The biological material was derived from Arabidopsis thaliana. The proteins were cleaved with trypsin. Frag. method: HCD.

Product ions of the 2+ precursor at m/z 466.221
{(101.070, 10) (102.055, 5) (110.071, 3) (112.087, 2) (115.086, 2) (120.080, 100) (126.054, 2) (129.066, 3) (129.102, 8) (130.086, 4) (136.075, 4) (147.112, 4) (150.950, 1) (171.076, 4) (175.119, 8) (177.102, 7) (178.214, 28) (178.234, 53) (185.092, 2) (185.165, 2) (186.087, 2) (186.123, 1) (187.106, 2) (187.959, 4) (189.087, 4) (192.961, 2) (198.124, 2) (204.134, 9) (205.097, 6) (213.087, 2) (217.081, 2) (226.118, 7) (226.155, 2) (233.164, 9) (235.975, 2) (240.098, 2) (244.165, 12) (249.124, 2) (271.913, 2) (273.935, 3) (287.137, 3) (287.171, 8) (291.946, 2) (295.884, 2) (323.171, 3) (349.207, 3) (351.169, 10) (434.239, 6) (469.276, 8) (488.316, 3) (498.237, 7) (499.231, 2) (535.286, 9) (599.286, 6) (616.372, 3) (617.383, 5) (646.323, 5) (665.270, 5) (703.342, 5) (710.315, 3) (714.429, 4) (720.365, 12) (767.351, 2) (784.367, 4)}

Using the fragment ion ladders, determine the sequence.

A neutral mass of 930.427 Da follows from the precursor at m/z 466.221 with charge 2+.

From a start of water plus a proton (19.018), the y ions read from the C-terminal end:
y1 147.112: +128.094 = K
y2 204.134: +57.022 = G
y3 351.169: +147.035 = M(+15.99)
y4 498.237: +147.068 = F
y5 599.286: +101.049 = T
y7 784.367: +185.081 = possibly A + N, or G + Q
Mass difference, last y ion to MH+: 147.07 = F

So far the sequence reads F[185.081]TFM(ox)GK, with masses in place of the unread parts.

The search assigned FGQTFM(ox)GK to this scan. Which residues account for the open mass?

185.081 Da is GQ, whose residues add up to 185.080.
Total: 930.427 Da calculated, 930.427 Da from the precursor.

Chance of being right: 99%
Peaks accounted for: Q immonium 101.070, F immonium 120.080, y1-H2O 129.102, y1-NH3 130.086, y1 147.112, a2 177.102, y2-H2O 186.123, y2-NH3 187.106, y2 204.134, b2 205.097, int GQT 287.137, y3-CH4SO 287.171, y3 351.169, y4-CH4SO 434.239, y4 498.237, y5-CH4SO 535.286, y5 599.286, y6-NH3 710.315, y7-CH4SO 720.365, y7 784.367